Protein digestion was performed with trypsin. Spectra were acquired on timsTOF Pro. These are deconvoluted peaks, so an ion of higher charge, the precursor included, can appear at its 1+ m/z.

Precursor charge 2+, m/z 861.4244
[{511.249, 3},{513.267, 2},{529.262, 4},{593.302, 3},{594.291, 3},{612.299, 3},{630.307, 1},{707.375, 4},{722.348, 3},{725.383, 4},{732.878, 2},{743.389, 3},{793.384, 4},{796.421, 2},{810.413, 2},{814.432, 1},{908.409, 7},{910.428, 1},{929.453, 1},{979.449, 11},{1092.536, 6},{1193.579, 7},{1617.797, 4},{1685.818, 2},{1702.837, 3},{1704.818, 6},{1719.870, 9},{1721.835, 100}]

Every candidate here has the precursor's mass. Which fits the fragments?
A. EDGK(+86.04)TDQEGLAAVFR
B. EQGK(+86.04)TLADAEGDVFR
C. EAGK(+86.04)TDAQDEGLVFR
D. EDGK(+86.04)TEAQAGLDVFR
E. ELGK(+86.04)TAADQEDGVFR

B, EQGK(+86.04)TLADAEGDVFR.

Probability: 90%
Assigned peaks:
y5 593.302
y6 722.348
y7 793.384
y8 908.409
y9 979.449
y10 1092.536
y11 1193.579
y13^2 732.878
b4 529.262
b5 630.307
b6 743.389
b7 814.432
b8 929.453
b4-H2O 511.249
b5-H2O 612.299
b6-H2O 725.383
b7-H2O 796.421
precursor 1721.835